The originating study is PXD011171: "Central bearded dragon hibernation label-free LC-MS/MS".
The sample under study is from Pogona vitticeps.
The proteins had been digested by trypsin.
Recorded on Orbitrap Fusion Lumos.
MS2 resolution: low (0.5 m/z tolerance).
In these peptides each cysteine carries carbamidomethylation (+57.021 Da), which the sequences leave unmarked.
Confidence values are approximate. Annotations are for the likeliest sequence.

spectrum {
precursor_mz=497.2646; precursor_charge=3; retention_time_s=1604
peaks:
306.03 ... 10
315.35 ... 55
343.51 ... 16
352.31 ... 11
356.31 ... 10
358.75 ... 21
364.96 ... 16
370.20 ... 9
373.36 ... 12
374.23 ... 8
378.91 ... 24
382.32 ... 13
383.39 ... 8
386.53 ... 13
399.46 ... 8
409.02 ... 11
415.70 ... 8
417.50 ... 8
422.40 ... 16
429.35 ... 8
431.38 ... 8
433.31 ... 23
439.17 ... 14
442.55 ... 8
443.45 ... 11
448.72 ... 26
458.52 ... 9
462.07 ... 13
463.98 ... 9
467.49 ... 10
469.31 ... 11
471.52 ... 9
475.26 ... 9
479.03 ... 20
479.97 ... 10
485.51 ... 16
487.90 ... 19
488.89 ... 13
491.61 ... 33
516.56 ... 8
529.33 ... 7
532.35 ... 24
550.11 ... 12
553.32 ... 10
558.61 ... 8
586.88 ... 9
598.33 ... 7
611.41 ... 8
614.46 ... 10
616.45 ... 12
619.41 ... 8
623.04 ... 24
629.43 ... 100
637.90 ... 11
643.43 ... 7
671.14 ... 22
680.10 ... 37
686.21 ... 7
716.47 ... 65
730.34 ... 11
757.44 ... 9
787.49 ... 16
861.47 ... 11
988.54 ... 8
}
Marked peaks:
433.31 y4
532.35 y5 +V
629.43 y6 +P
315.35 y6 2+
716.47 y7 +S
358.75 y7 2+
787.49 y8 +A
988.54 y10 +NS
623.04 y12 2+ +KQ
680.10 y13 2+ +N
352.31 b6 2+
861.47 b8 +AS
431.38 b8 2+
529.33 b10 2+ +PV
611.41 y6-H2O
598.33 b5-H2O
686.21 b6-NH3
422.40 b8-H2O 2+
491.61 prec-H2O 3+
Peptide: MNKQNSASPVGKTK, 99%
Mods: none | Elemental formula: C61H108N20O21S | Error: +0.1 ppm | Matched intensity: 48% | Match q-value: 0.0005 | Protein's organism: Pogona vitticeps | Observed mass: 1488.772 Da | Residues whose order the peaks leave open: K3-Q4, N5-S6, G11-K14